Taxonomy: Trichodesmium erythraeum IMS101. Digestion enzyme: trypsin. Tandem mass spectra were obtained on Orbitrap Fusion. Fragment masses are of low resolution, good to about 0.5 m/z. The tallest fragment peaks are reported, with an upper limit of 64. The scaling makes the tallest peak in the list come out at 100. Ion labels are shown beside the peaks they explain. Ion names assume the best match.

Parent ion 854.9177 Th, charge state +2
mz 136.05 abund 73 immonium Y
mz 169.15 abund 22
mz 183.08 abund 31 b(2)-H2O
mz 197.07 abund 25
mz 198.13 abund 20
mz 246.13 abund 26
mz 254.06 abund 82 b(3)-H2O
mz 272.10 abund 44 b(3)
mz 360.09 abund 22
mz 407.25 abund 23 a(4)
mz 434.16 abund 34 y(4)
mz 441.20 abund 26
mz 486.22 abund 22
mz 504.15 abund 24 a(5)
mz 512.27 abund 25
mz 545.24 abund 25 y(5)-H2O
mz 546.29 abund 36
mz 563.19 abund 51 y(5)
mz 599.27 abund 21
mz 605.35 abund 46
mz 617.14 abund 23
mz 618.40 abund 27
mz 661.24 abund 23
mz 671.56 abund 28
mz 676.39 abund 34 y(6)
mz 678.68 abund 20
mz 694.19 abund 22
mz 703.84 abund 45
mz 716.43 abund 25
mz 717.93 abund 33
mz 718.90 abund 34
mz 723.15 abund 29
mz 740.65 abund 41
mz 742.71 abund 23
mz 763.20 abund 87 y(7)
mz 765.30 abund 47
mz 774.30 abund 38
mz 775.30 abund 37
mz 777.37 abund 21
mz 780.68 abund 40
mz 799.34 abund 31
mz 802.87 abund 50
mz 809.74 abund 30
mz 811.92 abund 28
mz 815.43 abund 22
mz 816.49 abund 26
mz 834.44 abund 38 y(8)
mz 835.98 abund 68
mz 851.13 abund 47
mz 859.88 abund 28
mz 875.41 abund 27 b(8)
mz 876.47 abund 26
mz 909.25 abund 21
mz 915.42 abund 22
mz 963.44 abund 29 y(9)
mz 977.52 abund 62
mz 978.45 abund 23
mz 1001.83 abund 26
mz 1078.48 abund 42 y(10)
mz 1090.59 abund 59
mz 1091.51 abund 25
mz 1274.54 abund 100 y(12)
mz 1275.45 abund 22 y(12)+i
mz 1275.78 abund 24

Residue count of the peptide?
It contains 16 residues.

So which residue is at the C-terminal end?
K, that is, lysine.

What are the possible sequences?
LSAYPVDEASIEASEK 0.99

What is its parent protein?
Uncharacterized protein (Tery_2076, Q113K7), residues 475 to 490.

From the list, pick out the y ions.
y4, y5, y6, y7, y8, y9, y10 and y12.

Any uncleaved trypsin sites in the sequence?
There are none.

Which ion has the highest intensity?
m/z 1274.54 represents y(12), namely the last 12 residues (PVDEASIEASEK), charge 1+.